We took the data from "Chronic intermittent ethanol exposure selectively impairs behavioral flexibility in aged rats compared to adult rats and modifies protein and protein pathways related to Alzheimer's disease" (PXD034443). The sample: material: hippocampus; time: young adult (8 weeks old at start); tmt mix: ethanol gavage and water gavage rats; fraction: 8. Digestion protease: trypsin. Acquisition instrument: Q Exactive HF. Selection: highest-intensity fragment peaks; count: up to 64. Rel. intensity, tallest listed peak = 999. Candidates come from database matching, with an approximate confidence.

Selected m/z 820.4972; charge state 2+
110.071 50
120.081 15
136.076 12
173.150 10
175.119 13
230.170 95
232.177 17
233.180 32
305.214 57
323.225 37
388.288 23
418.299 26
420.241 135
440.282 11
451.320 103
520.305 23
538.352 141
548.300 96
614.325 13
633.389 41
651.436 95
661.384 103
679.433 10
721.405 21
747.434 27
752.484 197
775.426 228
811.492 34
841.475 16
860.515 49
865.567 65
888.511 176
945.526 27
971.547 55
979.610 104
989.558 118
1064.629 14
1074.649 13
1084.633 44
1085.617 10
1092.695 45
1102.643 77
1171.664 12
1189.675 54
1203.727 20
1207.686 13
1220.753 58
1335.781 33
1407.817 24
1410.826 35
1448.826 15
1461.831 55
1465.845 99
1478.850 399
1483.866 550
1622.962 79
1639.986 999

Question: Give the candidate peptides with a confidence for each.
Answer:
#1 (tmtpro)-DQLNITLSK(tmtpro) - secure

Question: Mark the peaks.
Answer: prec (1639.986) | b4 (775.426) | y4 (752.484) | b5 (888.511) | y2 (538.352) | b1 (420.241) | b6 (989.558) | y6 (979.610) | b3 (661.384) | y1 (451.320) | b2 (548.300) | y3 (651.436) | b7 (1102.643) | y5 (865.567) | y8 (1220.753) | tag ion (305.214) | b6-H2O (971.547) | b8 (1189.675) | a5 (860.515) | y7 (1092.695) | b7-H2O (1084.633) | a3 (633.389) | prec-H2O 2+ (811.492) | a4 (747.434) | a2 (520.305) | y8-NH3 (1203.727) | a7 (1074.649) | b8-H2O (1171.664) | b7-NH3 (1085.617)

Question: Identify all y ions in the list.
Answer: y1, y2, y3, y4, y5, y6, y7 and y8.

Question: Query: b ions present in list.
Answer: b1, b2, b3, b4, b5, b6, b7 and b8.

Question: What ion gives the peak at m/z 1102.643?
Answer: What appears at m/z 1102.643 is b7, namely the first 7 residues (DQLNITL), charge 1+.

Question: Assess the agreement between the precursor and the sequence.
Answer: The theoretical m/z is 820.4974, which gives an error of -0.2 ppm.